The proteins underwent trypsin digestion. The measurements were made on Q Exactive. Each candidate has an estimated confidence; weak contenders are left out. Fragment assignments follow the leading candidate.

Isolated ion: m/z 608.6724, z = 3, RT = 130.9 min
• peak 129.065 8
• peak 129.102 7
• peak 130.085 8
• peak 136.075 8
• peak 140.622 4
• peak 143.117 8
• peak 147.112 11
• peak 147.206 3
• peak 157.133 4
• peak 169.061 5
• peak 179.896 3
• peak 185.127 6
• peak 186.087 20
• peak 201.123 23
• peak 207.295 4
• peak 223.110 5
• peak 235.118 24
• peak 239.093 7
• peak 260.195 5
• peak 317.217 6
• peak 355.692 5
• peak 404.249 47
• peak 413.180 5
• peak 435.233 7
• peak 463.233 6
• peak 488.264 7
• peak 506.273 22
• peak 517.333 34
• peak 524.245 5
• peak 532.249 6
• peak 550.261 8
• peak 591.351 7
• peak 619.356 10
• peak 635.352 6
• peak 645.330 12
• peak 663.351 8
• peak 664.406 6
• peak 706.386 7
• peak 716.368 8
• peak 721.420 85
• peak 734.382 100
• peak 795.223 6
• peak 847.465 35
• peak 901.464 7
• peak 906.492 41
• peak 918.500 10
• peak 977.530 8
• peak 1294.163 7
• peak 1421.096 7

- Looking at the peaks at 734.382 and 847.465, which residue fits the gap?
  The spacing of 113.083 matches leucine or isoleucine (L/I), whose residue mass is 113.084.

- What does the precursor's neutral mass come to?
  1822.995 Da, which is the difference m/z − 1.00728 multiplied by 3.

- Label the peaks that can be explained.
  y1 +K 147.112, y2 +I 260.195, y3 +G 317.217, y4 +S 404.249, y5 +L 517.333, y6 +F 664.406, y7 +G 721.420, y9 +GQ 906.492, y10 +A 977.530, b4 463.233, b5 +S 550.261, b6 +L 663.351, b7 +A 734.382, b8 +L 847.465, b9 +A 918.500, b10(2+) +G 488.264, y1-18 129.102, y1-17 130.085, b4-18(2+) 223.110, b5-18 532.249, b6-18 645.330, b7-18 716.368, a2 201.123, a4 435.233, a6 635.352, a7 706.386, AG internal 129.065, LA-28 internal 157.133, LA internal 185.127, GQ internal 186.087, PH internal 235.118, PHSLA internal 506.273, PHSLAL internal 619.356

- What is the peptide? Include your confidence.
  DLPHSLALAGQGFLSGIK
ID confidence: near certain

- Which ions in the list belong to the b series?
  b4, b5, b6, b7, b8, b9 and b10.

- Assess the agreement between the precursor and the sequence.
  The calculated m/z is 608.6720, so the error is +0.7 ppm.

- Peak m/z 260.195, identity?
  At m/z 260.195: y2, corresponding to the last 2 residues (IK), charge 1+.

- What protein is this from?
  VPS13A_C (MEDL_26415, A0A8S3S0G9), residues 1275 to 1292.